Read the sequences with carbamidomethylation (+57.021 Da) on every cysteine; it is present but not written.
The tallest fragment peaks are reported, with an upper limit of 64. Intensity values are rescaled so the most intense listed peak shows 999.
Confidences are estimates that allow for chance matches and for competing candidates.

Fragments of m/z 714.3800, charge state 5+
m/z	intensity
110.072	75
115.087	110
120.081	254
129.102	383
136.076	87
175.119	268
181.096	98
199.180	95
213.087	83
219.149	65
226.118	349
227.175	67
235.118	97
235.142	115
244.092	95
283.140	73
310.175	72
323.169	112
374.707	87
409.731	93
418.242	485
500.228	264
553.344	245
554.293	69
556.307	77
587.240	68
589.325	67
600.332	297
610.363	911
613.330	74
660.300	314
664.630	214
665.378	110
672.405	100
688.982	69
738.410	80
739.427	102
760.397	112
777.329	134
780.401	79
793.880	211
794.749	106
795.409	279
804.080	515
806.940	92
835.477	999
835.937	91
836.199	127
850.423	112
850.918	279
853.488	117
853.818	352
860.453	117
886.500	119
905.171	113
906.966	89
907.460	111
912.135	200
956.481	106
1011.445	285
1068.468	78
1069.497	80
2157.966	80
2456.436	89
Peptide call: RMPDGGYPHGPPGPLGLLGVRPGMPPQPQGPAPLR isolated at M+1
Certainty: 90%
PTMs: none
Molecular formula: C160H252N48O41S2
Monoisotopic mass: 3565.8551 Da
Backbone bonds with an ion: 14 of 34
Matched peaks: 175.119 (y1); 553.344 (y5); 610.363 (y6); 835.477 (y8); 418.242 (y8++); 500.228 (b4); 777.329 (b7); 1011.445 (b9); 1068.468 (b10); 660.300 (b13++); 793.880 (b16++); 850.423 (b17++); 906.966 (b18++); 760.397 (b23+++); 804.080 (b24+++); 409.731 (y8-NH3++); 199.180 (int. LL-CO); 213.087 (int. PD); 226.118 (int. PQ); 227.175 (int. LL); 235.118 (int. PH); 283.140 (int. PQG); 323.169 (int. PPQ); 110.072 (Imm-H); 136.076 (Imm-Y); 850.918 (b17++ M+1); 907.460 (b18++ M+1)

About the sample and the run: Material from Homo sapiens was analysed. The enzyme used for digestion was trypsin. Fragmented using HCD.